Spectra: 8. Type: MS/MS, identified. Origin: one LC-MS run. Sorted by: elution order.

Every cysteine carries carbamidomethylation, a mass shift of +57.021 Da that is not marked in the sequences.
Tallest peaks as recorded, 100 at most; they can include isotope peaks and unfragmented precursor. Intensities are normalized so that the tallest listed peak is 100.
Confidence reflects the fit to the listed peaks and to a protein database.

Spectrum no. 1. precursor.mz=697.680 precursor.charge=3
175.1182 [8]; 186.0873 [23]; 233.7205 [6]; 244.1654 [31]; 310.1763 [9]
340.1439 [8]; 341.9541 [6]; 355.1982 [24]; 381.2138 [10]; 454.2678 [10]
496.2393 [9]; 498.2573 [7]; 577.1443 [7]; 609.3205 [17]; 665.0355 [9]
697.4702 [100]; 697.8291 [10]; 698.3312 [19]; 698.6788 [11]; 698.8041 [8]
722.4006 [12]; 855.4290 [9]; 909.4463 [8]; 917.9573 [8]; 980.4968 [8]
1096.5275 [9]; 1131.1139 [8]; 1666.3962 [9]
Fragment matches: 310.1763 [y2 +YK]; 381.2138 [y3 +A]; 496.2393 [y4 +N[Deamidated]]; 609.3205 [y5 +I]; 722.4006 [y6 +I]; 980.4968 [y8 +EE]; 917.9573 [y16^2]; 186.0873 [b2 +AN]; 909.4463 [y16-NH3^2]
Call: ANAPLKENASDEEIIN[Deamidated]AYK
Reliability: strong, 90%
Also possible: -
Source protein: Acireductone dioxygenase (mtnD, O67785); Protein's organism: Aquifex aeolicus

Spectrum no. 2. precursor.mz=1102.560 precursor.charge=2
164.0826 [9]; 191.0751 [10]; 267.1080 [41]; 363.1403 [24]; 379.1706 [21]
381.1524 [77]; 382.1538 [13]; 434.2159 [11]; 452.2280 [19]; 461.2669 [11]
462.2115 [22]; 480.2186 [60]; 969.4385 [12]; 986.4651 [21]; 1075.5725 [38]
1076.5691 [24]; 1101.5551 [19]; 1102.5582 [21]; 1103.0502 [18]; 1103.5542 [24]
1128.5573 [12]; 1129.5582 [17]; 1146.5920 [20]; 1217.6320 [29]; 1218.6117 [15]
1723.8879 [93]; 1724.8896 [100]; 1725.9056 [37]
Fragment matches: 461.2669 [y4]; 1075.5725 [y10]; 1146.5920 [y11 +A]; 1217.6320 [y12 +A]; 1723.8879 [y16]; 267.1080 [b2 +EH]; 381.1524 [b3 +N]; 480.2186 [b4 +V]; 986.4651 [b8]; 1128.5573 [b10 +AA]; 1129.5582 [y11-NH3]; 363.1403 [b3-H2O]; 462.2115 [b4-H2O]; 969.4385 [b8-NH3]; 382.1538 [b3+i]; 1076.5691 [y10+i]; 1724.8896 [y16+i]; 1725.9056 [y16+2i]
Call: EHNVPFYVAAPTSTIDSNIK isolated at M+1
Reliability: strong, 90%
Also possible: -
Source protein: Methylthioribose-1-phosphate isomerase (mtnA, O67879); Protein's organism: Aquifex aeolicus

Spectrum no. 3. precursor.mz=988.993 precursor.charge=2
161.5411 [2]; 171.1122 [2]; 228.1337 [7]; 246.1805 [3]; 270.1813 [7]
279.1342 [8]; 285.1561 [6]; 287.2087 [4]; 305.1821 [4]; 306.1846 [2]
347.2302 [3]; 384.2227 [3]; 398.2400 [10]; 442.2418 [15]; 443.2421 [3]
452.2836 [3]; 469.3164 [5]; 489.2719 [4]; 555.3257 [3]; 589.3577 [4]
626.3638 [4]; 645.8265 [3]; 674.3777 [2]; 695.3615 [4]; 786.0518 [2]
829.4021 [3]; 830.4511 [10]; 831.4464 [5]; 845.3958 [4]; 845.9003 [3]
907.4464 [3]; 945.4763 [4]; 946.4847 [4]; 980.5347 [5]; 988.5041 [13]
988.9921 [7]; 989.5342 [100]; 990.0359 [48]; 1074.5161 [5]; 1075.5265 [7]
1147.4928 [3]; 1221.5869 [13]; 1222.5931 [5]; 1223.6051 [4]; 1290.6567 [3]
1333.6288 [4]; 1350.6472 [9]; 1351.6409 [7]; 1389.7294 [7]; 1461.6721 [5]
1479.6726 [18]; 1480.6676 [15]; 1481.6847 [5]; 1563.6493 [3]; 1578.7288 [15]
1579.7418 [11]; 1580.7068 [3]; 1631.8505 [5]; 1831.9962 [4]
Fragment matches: 305.1821 [y3 +GTK]; 442.2418 [y4 +H]; 555.3257 [y5 +I]; 626.3638 [y6 +A]; 830.4511 [y8 +GF]; 945.4763 [y9 +D]; 1074.5161 [y10 +E]; 1221.5869 [y11 +F]; 1479.6726 [y13 +EE]; 1578.7288 [y14 +V]; 171.1122 [b2 +LG]; 270.1813 [b3 +V]; 398.2400 [b4 +Q]; 1461.6721 [y13-H2O]; 845.3958 [y15-NH3^2]; 228.1337 [int(VQ)]; 285.1561 [int(GVQ)]; 384.2227 [int(GVQV)]; 443.2421 [y4+i]; 845.9003 [y15-NH3^2+i]; 946.4847 [y9+i]; 1075.5265 [y10+i]; 1222.5931 [y11+i]; 1223.6051 [y11+2i]; 1480.6676 [y13+i]; 1579.7418 [y14+i]
Call: LGVQVEEFEDGFAIHGTK isolated at M+1
Reliability: very strong, 99%
Also possible: -
Source protein: 3-phosphoshikimate 1-carboxyvinyltransferase (aroA, O67494); Protein's organism: Aquifex aeolicus

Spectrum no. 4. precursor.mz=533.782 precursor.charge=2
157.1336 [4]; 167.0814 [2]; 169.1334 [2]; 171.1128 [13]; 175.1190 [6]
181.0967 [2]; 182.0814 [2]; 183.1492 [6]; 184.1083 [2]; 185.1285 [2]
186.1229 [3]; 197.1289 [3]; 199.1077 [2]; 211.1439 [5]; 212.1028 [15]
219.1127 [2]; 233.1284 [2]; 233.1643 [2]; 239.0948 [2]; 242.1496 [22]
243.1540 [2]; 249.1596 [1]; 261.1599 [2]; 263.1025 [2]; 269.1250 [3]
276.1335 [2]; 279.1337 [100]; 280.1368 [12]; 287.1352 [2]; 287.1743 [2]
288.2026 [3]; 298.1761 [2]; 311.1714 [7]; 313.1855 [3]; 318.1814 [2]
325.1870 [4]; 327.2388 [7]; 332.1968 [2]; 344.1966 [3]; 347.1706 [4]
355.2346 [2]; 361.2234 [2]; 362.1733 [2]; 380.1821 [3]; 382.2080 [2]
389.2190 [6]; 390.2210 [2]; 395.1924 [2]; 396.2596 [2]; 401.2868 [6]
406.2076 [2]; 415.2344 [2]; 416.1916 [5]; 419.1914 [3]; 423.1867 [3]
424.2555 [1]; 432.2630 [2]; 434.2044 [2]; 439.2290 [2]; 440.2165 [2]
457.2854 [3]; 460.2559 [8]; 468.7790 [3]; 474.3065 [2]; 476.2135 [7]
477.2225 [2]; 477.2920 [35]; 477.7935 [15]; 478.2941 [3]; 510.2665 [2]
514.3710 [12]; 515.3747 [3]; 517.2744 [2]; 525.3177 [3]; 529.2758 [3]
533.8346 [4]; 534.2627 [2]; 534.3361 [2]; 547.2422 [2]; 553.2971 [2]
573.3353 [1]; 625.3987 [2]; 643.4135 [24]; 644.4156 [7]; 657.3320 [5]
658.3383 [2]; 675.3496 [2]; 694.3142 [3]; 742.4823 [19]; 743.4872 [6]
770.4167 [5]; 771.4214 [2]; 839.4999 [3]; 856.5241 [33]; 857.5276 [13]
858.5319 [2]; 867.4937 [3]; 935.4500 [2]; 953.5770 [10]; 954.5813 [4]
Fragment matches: 182.0814 [y1 +Y]; 279.1337 [y2 +P]; 380.1821 [y3 +T]; 171.1128 [b2 +IG]; 242.1496 [b3 +A]; 355.2346 [b4 +I]; 573.3353 [b6 +FA]; 362.1733 [y3-H2O]; 419.1914 [y4-H2O]; 476.2135 [y5-H2O]; 694.3142 [y7-H2O]; 770.4167 [b9-H2O]; 327.2388 [a4]; 276.1335 [int(FAG)]; 287.1352 [int(AGGT)]; 332.1968 [int(AIF)]; 389.2190 [int(GAIF)]; 243.1540 [b3+i]; 280.1368 [y2+i]; 390.2210 [int(GAIF)+i]; 771.4214 [b9-H2O+i]
Call: IGAIFAGGTPY
Reliability: very strong, 99%
Also possible: -
Source protein: LL-diaminopimelate aminotransferase (dapL, O66630); Protein's organism: Aquifex aeolicus

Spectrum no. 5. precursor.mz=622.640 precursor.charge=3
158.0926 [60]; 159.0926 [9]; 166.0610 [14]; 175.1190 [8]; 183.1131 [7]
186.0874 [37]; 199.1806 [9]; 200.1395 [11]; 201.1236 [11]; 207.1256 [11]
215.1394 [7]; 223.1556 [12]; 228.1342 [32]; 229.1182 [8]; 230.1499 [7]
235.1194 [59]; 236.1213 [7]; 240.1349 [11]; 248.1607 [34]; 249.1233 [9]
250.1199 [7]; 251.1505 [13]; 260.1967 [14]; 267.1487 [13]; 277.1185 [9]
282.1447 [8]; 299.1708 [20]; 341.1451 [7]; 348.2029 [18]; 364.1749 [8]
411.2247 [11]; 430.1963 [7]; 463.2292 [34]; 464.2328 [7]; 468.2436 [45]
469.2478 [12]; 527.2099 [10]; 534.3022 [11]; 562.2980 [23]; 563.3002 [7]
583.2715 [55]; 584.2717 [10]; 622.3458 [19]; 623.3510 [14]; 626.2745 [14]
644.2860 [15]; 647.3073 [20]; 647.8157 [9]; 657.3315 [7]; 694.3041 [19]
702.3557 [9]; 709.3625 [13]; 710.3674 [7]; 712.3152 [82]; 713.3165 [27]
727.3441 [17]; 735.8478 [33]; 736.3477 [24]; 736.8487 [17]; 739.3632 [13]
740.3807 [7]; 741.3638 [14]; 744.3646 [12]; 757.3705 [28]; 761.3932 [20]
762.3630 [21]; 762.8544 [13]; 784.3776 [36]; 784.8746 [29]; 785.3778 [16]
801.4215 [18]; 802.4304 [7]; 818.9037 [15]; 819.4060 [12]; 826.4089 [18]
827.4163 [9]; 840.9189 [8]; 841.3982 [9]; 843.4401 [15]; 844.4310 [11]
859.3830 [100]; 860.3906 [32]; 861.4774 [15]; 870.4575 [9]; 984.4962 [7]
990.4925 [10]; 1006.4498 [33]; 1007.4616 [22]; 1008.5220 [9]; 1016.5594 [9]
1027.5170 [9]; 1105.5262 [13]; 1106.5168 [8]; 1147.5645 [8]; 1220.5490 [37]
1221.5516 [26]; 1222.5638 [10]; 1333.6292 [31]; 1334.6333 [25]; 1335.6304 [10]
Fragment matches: 248.1607 [y2 +TK]; 411.2247 [y3 +Y]; 468.2436 [y4 +G]; 583.2715 [y5 +D]; 712.3152 [y6 +E]; 859.3830 [y7 +F]; 430.1963 [y7^2]; 1006.4498 [y8 +F]; 1105.5262 [y9 +V]; 1220.5490 [y10 +D]; 1333.6292 [y11 +I]; 735.8478 [y12^2 +H]; 784.3776 [y13^2 +P]; 840.9189 [y14^2 +L]; 186.0874 [b2 +NA]; 299.1708 [b3 +L]; 267.1487 [b5^2 +PH]; 761.3932 [b7 +ID]; 230.1499 [y2-H2O]; 694.3041 [y6-H2O]; 727.3441 [y12-NH3^2]; 282.1447 [b3-NH3]; 744.3646 [b7-NH3]; 843.4401 [b8-NH3]; 990.4925 [b9-NH3]; 158.0926 [a2]; 201.1236 [int(ID-CO)]; 207.1256 [int(PH-CO)]; 223.1556 [int(HI-CO)]; 229.1182 [int(ID)]; 235.1194 [int(PH)]; 249.1233 [int(FE-CO)]; 251.1505 [int(HI)]; 277.1185 [int(FE)]; 348.2029 [int(LPH)]; 463.2292 [int(PHID)]; 562.2980 [int(PHIDV)]; 709.3625 [int(PHIDVF)]; 236.1213 [int(PH)+i]; 464.2328 [int(PHID)+i]; 469.2478 [y4+i]; 563.3002 [int(PHIDV)+i]; 584.2717 [y5+i]; 710.3674 [int(PHIDVF)+i]; 713.3165 [y6+i]; 736.3477 [y12^2+i]; 736.8487 [y12^2+2i]; 784.8746 [y13^2+i]; 785.3778 [y13^2+2i]; 860.3906 [y7+i]; 1007.4616 [y8+i]; 1221.5516 [y10+i]; 1222.5638 [y10+2i]; 1334.6333 [y11+i]; 1335.6304 [y11+2i]
Call: NALPHIDVFFEDGYTK
Reliability: very strong, 99%
Also possible: -
Source protein: Aspartate-semialdehyde dehydrogenase (asd, O67716); Protein's organism: Aquifex aeolicus

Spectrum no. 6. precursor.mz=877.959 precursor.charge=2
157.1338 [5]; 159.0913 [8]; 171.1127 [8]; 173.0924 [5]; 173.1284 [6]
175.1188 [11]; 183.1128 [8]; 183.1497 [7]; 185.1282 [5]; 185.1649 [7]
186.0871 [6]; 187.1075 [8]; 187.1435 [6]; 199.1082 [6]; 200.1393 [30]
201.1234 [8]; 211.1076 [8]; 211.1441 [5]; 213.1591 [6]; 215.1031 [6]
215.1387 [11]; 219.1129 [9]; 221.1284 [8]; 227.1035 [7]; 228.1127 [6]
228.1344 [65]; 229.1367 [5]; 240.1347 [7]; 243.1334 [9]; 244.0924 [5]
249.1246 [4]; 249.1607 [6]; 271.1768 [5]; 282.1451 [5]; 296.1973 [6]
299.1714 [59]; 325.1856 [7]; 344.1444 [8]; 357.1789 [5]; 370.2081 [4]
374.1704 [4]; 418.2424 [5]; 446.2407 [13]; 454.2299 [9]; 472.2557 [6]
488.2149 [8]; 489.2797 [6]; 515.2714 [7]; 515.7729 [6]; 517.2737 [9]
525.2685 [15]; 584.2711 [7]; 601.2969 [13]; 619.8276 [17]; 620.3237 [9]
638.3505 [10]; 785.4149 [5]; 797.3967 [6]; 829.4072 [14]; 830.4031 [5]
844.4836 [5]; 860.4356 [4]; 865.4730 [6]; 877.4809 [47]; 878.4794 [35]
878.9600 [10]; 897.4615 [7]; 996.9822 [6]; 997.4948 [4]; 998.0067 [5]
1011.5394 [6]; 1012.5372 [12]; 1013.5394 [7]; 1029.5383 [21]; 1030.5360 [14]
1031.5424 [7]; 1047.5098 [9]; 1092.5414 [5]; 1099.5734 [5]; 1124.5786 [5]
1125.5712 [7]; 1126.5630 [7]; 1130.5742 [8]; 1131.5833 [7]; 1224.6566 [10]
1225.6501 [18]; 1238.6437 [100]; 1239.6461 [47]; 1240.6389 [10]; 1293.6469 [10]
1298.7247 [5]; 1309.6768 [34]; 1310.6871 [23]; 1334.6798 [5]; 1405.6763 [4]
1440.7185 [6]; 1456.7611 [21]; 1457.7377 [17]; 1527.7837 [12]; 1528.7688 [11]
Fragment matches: 454.2299 [y4]; 525.2685 [y5 +A]; 638.3505 [y6 +I]; 865.4730 [y8 +NI]; 1012.5372 [y9 +F]; 1238.6437 [y11 +PE]; 619.8276 [y11^2]; 1309.6768 [y12 +A]; 1456.7611 [y13 +F]; 1527.7837 [y14 +A]; 228.1344 [b2 +NL]; 299.1714 [b3 +A]; 446.2407 [b4 +F]; 517.2737 [b5 +A]; 211.1076 [b2-NH3]; 282.1451 [b3-NH3]; 200.1393 [a2]; 271.1768 [a3]; 418.2424 [a4]; 489.2797 [a5]; 157.1338 [int(LA-CO)]; 185.1282 [int(LA)]; 199.1082 [int(PE-CO)]; 219.1129 [int(AF)]; 227.1035 [int(PE)]; 374.1704 [int(PEF)]; 488.2149 [int(PEFN)]; 601.2969 [int(PEFNI)]; 229.1367 [b2+i]; 620.3237 [y11^2+i]; 1013.5394 [y9+i]; 1239.6461 [y11+i]; 1240.6389 [y11+2i]; 1310.6871 [y12+i]
Call: NLAFAPEFNIIAGSYK
Reliability: very strong, 99%
Also possible: -
Source protein: Porin (aq_1862, O67714); Protein's organism: Aquifex aeolicus

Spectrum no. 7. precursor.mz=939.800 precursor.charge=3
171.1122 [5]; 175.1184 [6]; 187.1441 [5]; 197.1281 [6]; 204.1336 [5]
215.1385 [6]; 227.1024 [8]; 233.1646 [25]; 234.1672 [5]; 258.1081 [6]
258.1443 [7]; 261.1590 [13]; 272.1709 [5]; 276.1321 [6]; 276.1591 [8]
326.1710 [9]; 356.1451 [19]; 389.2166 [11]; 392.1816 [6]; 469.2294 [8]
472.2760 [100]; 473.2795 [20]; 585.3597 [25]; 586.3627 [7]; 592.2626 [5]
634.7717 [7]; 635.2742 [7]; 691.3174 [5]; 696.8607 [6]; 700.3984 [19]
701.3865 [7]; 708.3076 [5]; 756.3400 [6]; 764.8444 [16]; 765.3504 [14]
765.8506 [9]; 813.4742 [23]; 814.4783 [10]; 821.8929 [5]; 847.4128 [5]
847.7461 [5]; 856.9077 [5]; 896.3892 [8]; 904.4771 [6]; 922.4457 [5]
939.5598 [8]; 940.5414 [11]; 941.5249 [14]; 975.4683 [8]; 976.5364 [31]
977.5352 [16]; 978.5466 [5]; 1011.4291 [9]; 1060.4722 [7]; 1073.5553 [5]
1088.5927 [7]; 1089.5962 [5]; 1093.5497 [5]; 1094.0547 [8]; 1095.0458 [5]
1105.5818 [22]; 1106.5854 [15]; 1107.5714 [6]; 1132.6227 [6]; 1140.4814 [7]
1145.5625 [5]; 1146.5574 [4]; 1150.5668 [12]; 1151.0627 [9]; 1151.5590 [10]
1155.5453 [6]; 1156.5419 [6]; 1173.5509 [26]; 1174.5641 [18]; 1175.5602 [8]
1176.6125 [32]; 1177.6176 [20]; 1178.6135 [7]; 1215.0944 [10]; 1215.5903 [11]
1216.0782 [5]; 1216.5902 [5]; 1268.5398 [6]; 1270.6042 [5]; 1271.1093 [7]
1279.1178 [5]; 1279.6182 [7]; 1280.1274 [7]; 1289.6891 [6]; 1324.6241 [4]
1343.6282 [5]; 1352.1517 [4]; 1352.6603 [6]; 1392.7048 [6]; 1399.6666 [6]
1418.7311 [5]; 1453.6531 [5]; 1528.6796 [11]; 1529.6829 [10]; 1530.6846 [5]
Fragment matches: 276.1591 [y2 +EK]; 472.2760 [y4 +PV]; 585.3597 [y5 +I]; 700.3984 [y6 +D]; 813.4742 [y7 +L]; 976.5364 [y8 +Y]; 1105.5818 [y9 +E]; 1176.6125 [y10 +A]; 1289.6891 [y11 +I]; 1418.7311 [y12 +E]; 1150.5668 [y20^2]; 1215.0944 [y21^2 +E]; 1279.1178 [y22^2 +Q]; 261.1590 [b2 +LF]; 389.2166 [b3 +Q]; 975.4683 [b8]; 1173.5509 [b10 +PT]; 1270.6042 [b11 +P]; 1399.6666 [b12 +E]; 1528.6796 [b13 +E]; 764.8444 [b13^2]; 856.9077 [b15^2 +IA]; 258.1443 [y2-H2O]; 1343.6282 [y23-H2O^2]; 1155.5453 [b10-H2O]; 691.3174 [b12-H2O^2]; 756.3400 [b13-NH3^2]; 233.1646 [a2]; 1145.5625 [a10]; 197.1281 [int(PV)]; 227.1024 [int(EP)]; 258.1081 [int(QE)]; 276.1321 [int(FQ)]; 326.1710 [int(DIP)]; 356.1451 [int(PEE)]; 392.1816 [int(YLD)]; 469.2294 [int(PEEI)]; 234.1672 [a2+i]; 473.2795 [y4+i]; 586.3627 [y5+i]; 765.3504 [b13^2+i]; 765.8506 [b13^2+2i]; 814.4783 [y7+i]; 977.5352 [y8+i]; 978.5466 [y8+2i]; 1106.5854 [y9+i]; 1146.5574 [a10+i]; 1151.0627 [y20^2+i]; 1151.5590 [y20^2+2i]; 1156.5419 [b10-H2O+i]; 1174.5641 [b10+i]; 1175.5602 [b10+2i]; 1177.6176 [y10+i]; 1178.6135 [y10+2i]; 1215.5903 [y21^2+i]; 1279.6182 [y22^2+i]; 1280.1274 [y22^2+2i]; 1529.6829 [b13+i]; 1530.6846 [b13+2i]
Call: LFQEN[Deamidated]GREPTPEEIAEYLDIPVEK
Reliability: very strong, 98%
Also possible: -
Source protein: RNA polymerase sigma factor SigA (rpoD, O67464); Protein's organism: Aquifex aeolicus

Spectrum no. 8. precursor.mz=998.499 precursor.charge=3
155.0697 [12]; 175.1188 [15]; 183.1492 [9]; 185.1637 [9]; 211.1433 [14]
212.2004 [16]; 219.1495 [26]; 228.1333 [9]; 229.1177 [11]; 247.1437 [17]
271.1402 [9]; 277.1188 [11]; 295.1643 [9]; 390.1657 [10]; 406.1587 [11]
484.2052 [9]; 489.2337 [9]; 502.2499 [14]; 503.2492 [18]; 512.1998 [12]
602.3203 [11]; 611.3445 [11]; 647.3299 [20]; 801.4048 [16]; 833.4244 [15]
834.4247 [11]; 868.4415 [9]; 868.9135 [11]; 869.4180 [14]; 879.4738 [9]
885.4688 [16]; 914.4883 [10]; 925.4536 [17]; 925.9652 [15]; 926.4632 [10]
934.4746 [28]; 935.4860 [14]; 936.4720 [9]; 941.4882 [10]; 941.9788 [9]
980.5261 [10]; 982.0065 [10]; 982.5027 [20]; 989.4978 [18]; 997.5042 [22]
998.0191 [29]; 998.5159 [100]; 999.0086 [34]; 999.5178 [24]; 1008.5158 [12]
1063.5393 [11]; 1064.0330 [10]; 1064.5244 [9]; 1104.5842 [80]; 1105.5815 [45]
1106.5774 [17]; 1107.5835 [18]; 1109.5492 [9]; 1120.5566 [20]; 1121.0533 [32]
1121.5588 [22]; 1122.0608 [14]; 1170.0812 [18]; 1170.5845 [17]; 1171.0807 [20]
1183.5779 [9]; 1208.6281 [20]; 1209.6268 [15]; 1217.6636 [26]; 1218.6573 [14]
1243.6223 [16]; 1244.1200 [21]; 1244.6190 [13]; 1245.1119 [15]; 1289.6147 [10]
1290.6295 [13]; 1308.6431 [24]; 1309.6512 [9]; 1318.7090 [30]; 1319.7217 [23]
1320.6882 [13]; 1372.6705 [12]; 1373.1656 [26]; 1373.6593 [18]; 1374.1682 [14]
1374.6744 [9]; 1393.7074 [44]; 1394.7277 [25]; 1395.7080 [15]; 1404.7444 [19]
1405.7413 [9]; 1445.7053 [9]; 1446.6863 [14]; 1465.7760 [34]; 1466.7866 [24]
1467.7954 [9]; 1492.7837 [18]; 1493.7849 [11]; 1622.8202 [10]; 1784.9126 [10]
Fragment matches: 175.1188 [y1 +R]; 1183.5779 [y9]; 868.9135 [y14^2]; 925.4536 [y15^2 +L]; 982.0065 [y16^2 +I]; 1063.5393 [y17^2 +Y]; 1120.5566 [y18^2 +N]; 1170.0812 [y19^2 +V]; 1243.6223 [y20^2 +F]; 1372.6705 [y22^2 +EE]; 247.1437 [b2 +VF]; 219.1495 [a2]; 869.4180 [y14^2+i]; 982.5027 [y16^2+i]; 1064.0330 [y17^2+i]; 1121.0533 [y18^2+i]; 1121.5588 [y18^2+2i]; 1122.0608 [y18^2+3i]; 1170.5845 [y19^2+i]; 1171.0807 [y19^2+2i]; 1244.1200 [y20^2+i]; 1244.6190 [y20^2+2i]; 1245.1119 [y20^2+3i]; 1373.1656 [y22^2+i]; 1373.6593 [y22^2+2i]; 1374.1682 [y22^2+3i]
Call: VFEEFVNYILGRPENFFEDEDLIR isolated at M+3
Reliability: strong, 90%
Also possible: -
Source protein: DNA-directed RNA polymerase subunit beta (rpoB, O67762); Protein's organism: Aquifex aeolicus

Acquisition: Sample from Aquifex aeolicus. Recorded for this sample: strain: VF5; material: cells; medium: SME mineral medium with thiosulfate under H2/CO2; time: late exponential phase; extract: total protein extract (5% SDS), S-Trap digestion. The digestion used trypsin. Acquisition details: instrument Q Exactive, fragmentation HCD.